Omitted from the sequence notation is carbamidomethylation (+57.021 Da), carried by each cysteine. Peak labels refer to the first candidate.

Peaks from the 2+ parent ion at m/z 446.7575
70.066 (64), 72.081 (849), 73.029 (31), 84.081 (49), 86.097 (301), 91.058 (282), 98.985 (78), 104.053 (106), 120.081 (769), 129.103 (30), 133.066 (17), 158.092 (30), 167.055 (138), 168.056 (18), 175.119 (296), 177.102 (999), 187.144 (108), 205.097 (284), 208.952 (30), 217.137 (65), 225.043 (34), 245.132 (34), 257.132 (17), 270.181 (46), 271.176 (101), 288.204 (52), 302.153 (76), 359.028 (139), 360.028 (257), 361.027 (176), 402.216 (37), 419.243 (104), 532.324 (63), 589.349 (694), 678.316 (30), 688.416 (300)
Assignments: 175.119 is y1 +R; 288.204 is y2 +I; 419.243 is y3 +M; 532.324 is y4 +L; 589.349 is y5 +G; 688.416 is y6 +V; 205.097 is b2 +GF; 158.092 is y1-NH3; 271.176 is y2-NH3; 402.216 is y3-NH3; 177.102 is a2; 217.137 is internal-LM-CO; 245.132 is internal-LM; 270.181 is internal-VGL; 302.153 is internal-GLM; 72.081 is V immonium; 86.097 is L/I immonium; 104.053 is M immonium; 120.081 is F immonium
Suggested sequence: GFVGLMIR (prob. 99%)
Molecular formula: C41H69N11O9S | Mass error: +0.5 ppm | Intensity explained: 78% | Neutral mass: 891.500 Da

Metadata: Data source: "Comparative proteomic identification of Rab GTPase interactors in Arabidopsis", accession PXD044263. The biological material was derived from Arabidopsis thaliana. Liquid-grown seedling roots treated with NAA; DTSSP crosslinking, microsome solubilisation in CHAPS, anti-GFP magnetic bead co-IP; short SDS-PAGE, in-gel trypsin digestion; C18 nanoLC 60 min gradient, Q Exactive HF, top-12 HCD. The sample: strain: Col-0; material: roots; treatment: naphthyl acetic acid; dose: 5 µM; time: 3 days after treatment (17 days growth); medium: 0.3x Murashige and Skoog, 1% sucrose, liquid; extract: anti-GFP co-immunoprecipitation of crosslinked microsomes. Peptides were generated by digestion with trypsin.